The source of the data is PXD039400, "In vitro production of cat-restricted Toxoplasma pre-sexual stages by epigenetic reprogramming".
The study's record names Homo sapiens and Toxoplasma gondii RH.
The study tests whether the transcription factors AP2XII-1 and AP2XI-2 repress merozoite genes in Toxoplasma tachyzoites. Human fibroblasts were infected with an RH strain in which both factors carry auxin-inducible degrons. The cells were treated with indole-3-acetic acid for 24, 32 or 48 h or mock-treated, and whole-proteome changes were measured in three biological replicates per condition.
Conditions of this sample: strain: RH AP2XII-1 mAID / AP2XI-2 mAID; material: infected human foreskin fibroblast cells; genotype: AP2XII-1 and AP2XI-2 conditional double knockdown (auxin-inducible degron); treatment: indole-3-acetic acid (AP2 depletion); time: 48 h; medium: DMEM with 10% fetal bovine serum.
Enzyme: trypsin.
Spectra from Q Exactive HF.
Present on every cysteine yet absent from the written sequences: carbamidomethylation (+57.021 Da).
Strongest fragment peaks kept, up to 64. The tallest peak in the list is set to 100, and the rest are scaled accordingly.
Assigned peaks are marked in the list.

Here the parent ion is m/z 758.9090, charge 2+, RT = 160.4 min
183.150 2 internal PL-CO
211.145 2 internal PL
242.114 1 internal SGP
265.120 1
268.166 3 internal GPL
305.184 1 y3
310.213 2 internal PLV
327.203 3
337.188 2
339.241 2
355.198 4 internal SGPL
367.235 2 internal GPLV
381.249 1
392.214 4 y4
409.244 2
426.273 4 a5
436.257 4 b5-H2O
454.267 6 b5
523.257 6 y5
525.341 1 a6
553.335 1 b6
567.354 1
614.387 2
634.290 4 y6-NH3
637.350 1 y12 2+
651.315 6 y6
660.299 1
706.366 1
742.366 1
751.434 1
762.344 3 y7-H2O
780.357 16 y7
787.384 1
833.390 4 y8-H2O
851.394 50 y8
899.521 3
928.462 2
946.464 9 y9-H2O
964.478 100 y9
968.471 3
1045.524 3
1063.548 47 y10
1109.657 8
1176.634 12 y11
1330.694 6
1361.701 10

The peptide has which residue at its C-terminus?
It is lysine (K).

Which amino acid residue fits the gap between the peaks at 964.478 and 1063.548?
The interval measures 99.070 and matches valine (V), residue mass 99.068.

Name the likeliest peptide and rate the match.
VSGPLVLAEQMSGTK (very strong)

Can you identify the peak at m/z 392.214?
You are looking at y4 at m/z 392.214, which corresponds to the last 4 residues (SGTK), charge 1+.

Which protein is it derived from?
H(+)-transporting two-sector ATPase (BN1205_077490, B6KAW0, Toxoplasma gondii), residues 22 to 36.

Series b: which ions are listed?
b5 and b6.

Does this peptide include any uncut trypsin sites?
Zero missed sites.